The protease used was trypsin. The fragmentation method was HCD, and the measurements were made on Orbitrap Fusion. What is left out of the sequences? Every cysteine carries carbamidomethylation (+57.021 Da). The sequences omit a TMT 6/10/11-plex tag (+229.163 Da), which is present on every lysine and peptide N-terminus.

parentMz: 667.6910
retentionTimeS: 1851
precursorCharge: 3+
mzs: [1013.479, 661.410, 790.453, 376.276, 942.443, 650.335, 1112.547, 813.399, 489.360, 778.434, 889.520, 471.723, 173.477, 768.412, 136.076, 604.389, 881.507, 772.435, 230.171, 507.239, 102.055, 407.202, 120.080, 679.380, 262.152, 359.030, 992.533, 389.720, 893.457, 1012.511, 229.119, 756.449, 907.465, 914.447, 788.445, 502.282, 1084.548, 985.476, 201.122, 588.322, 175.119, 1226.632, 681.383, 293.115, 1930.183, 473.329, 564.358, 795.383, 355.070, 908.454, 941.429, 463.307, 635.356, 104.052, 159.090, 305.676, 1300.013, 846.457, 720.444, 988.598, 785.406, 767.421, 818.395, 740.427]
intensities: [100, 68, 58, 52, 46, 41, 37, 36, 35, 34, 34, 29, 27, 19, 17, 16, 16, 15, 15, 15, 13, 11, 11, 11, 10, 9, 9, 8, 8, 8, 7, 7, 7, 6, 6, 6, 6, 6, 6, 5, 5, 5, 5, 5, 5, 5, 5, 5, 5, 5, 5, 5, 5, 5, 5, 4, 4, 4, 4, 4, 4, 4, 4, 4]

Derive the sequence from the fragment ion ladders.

Converting the precursor at m/z 667.6910 (3+) to neutral mass gives 2000.051 Da.

y series from the C-terminal end, starting value H2O + H+ (19.018):
y1 376.276: +357.258 = K(+229.16)
y2 489.360: +113.084 = L/I
y3 604.389: +115.029 = D
y4 661.410: +57.021 = G
y5 790.453: +129.043 = E
y6 889.520: +99.067 = V
MH+ minus the last y ion: 1111.54 = an unresolved gap

The b ions, taken from the N-terminus, build up from a proton (1.007):
b? 650.335: +649.328 = an unresolved gap
b? 813.399: +163.064 = Y
b? 942.443: +129.044 = E
b? 1013.479: +71.036 = A
b? 1112.547: +99.068 = V

Combined: (649.328 Da)YEAVVEGDLK. These steps give only the mass of each gap. Any L could be I.

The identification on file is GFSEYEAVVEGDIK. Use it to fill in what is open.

649.328 = [TMT6plex]-GFSE (calculated 649.327)
The peptide's calculated mass is 2000.051 Da.

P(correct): 99%
Interpreted peaks:
376.276	y1
489.360	y2
604.389	y3
661.410	y4
790.453	y5
889.520	y6
650.335	b4
813.399	b5
942.443	b6
1013.479	b7
1112.547	b8
772.435	y5-H2O
795.383	b5-H2O
785.406	a5
914.447	a6
1084.548	a8
201.122	internal-VE-CO
229.119	internal-VE
293.115	internal-EY
102.055	E immonium
120.080	F immonium
136.076	Y immonium
230.171	intact tag